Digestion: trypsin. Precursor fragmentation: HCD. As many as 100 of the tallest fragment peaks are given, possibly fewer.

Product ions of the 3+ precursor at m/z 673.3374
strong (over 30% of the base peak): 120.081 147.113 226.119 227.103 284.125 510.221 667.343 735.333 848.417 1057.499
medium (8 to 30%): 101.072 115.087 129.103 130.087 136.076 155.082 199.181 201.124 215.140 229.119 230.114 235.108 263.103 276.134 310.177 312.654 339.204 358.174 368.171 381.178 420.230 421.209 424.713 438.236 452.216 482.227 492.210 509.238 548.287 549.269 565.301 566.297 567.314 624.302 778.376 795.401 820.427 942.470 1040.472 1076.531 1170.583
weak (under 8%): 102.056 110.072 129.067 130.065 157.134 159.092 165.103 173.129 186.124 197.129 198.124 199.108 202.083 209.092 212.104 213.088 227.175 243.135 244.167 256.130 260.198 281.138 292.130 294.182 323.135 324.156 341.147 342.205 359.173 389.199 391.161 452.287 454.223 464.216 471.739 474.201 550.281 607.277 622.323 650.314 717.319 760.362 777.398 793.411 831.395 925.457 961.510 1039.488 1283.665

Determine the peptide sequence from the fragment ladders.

Neutral precursor mass: 2016.990 Da, from m/z 673.3374 at charge 3+.

y ladder, starting at 19.018 for water plus a proton, read from the C-terminus:
y1 147.113: +128.095 = K
y2 310.177: +163.064 = Y
y3 438.236: +128.059 = Q
y4 566.297: +128.061 = Q
y5 667.343: +101.046 = T
y6 795.401: +128.058 = Q
y7 942.470: +147.069 = F
y8 1057.499: +115.029 = D
y9 1170.583: +113.084 = L/I
y10 1283.665: +113.082 = L/I
Taking the last y ion from MH+ leaves 734.33 = a stretch that the mass alone does not identify

From the N-terminus, the b series, with one proton (1.007) as its origin:
b2 155.082: +154.075 = a mass that would fit G + P
b3 284.125: +129.043 = E
b4 381.178: +97.053 = P
b5 510.221: +129.043 = E
b6 607.277: +97.056 = P
b7 735.333: +128.056 = Q
b8 848.417: +113.084 = L/I
b9 961.510: +113.093 = L/I
b10 1076.531: +115.021 = D

These steps get as far as [gap 154.075]EPEPQLLDFQTQQYK, leaving the gaps open. L stands for leucine or isoleucine, which have the same mass.

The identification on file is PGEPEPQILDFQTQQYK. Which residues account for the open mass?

154.075 = PG (calculated 154.074)
Total: 2016.979 Da calculated, 2016.990 Da from the precursor.

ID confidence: 0.99
Matched peaks: 101.072 immonium Q | 102.056 immonium E | 120.081 immonium F | 129.103 y1-H2O | 130.087 y1-NH3 | 136.076 immonium Y | 147.113 y1 | 155.082 b2 | 198.124 PQ-CO internal | 199.108 EP-CO internal | 199.181 IL-CO internal | 201.124 LD-CO internal | 209.092 EP-H2O internal | 212.104 QT-H2O internal | 226.119 PQ internal | 227.103 EP internal | 227.175 IL internal | 229.119 LD internal | 230.114 QT internal | 235.108 DF-CO internal | 256.130 a3 | 263.103 DF internal | 276.134 FQ internal | 284.125 b3 | 292.130 QY internal | 310.177 y2 | 324.156 PEP internal | 339.204 PQI internal | 342.205 ILD internal | 358.174 QTQ internal | 381.178 b4 | 389.199 y6-H2O 2+ | 391.161 DFQ internal | 421.209 y3-NH3 | 438.236 y3 | 452.216 PEPQ internal | 452.287 PQIL internal | 471.739 y7 2+ | 482.227 a5 | 492.210 b5-H2O | 510.221 b5 | 548.287 y4-H2O | 549.269 y4-NH3 | 565.301 PEPQI internal | 566.297 y4 | 567.314 PQILD internal | 607.277 b6 | 650.314 y5-NH3 | 667.343 y5 | 717.319 b7-H2O | 735.333 b7 | 777.398 y6-H2O | 778.376 y6-NH3 | 795.401 y6 | 820.427 a8 | 831.395 b8-NH3 | 848.417 b8 | 942.470 y7 | 961.510 b9 | 1039.488 y8-H2O | 1040.472 y8-NH3 | 1057.499 y8 | 1076.531 b10 | 1170.583 y9 | 1283.665 y10